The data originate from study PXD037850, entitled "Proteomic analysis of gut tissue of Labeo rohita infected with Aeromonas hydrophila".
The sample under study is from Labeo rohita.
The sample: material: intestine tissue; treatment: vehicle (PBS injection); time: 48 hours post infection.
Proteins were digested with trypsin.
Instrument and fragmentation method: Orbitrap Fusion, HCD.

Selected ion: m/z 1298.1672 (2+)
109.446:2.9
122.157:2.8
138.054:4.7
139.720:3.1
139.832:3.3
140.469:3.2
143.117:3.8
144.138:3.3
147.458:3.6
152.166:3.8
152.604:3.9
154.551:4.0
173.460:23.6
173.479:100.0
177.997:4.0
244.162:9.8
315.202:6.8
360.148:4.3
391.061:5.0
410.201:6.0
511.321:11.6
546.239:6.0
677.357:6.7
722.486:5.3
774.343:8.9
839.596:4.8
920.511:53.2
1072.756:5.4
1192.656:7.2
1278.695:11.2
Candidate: VSTEELDPFDALSGTLPPSQPVAPK
P(correct): 90%
Formula: C116H183N27O40; Error: +3.2 ppm; Share of listed intensity explained: 35%; Cleavages seen: 7 of 24; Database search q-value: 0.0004; Observed mass: 2594.320 Da; Stretches of unproven order: V1-E5, L6-D7, P8-L12, S13-L16, P17-Q20, P21-V22, P24-K25
Peak identities:
y2	244.162
y3	315.202
y5	511.321
y9	920.511
y13	1278.695
b5	546.239
b7	774.343
int. PPSQ	410.201